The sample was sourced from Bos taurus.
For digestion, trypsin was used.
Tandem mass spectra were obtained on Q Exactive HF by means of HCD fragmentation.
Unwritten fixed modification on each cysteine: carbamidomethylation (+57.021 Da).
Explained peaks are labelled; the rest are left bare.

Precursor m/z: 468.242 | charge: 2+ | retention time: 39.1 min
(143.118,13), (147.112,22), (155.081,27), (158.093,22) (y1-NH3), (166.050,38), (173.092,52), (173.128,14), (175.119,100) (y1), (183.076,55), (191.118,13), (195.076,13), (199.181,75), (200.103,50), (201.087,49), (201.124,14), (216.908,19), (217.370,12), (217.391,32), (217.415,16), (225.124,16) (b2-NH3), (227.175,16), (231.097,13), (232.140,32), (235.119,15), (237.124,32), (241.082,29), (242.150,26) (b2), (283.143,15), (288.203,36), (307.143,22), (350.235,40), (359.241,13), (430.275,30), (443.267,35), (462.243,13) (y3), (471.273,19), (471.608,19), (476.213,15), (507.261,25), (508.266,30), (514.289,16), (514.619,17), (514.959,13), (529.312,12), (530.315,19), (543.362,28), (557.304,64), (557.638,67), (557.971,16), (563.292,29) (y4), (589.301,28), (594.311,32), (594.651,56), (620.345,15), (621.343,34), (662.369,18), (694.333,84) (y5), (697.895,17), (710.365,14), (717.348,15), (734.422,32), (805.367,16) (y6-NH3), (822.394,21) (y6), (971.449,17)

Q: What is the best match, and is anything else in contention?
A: IQMTWTR (confidence 0.99)

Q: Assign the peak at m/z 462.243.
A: Identity of m/z 462.243: y3 - the last 3 residues (WTR), charge 1+.

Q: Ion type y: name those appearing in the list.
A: y1, y3, y4, y5 and y6.